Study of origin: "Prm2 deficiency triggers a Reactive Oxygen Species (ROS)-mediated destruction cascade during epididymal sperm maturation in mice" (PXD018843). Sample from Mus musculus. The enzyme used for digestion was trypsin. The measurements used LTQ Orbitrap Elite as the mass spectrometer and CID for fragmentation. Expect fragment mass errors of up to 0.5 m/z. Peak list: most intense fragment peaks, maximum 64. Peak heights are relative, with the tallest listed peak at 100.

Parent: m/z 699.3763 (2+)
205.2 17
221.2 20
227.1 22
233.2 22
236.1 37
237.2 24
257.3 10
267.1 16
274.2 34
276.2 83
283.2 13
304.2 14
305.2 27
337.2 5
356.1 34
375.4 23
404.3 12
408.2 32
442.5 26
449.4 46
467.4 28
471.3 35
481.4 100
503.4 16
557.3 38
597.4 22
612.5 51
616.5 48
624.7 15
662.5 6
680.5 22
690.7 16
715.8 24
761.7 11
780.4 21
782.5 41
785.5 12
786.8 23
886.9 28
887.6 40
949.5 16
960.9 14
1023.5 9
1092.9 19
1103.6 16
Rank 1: GLDYYAVLQVTR
P(correct): 0.99
Alternatives: n/a
PTMs: none; Elemental formula: C64H100N16O19; Theoretical neutral mass: 1396.7351 Da; Error: +2.1 ppm; Matched intensity: 37%; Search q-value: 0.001; Protein: DnaJ homolog subfamily B member 13 (Dnajb13, Q80Y75); Protein positions: 2-13; Organism: Mus musculus; Residues whose order the peaks leave open: G1-D3, T11-R12
Peak labels: 276.2 (y2); 375.4 (y3); 449.4 (b4); 503.4 (y4); 557.3 (y9²⁺); 612.5 (b5); 616.5 (y5); 690.7 (precursor-H2O²⁺); 715.8 (y6); 782.5 (b7); 786.8 (y7); 949.5 (y8); 1023.5 (b9)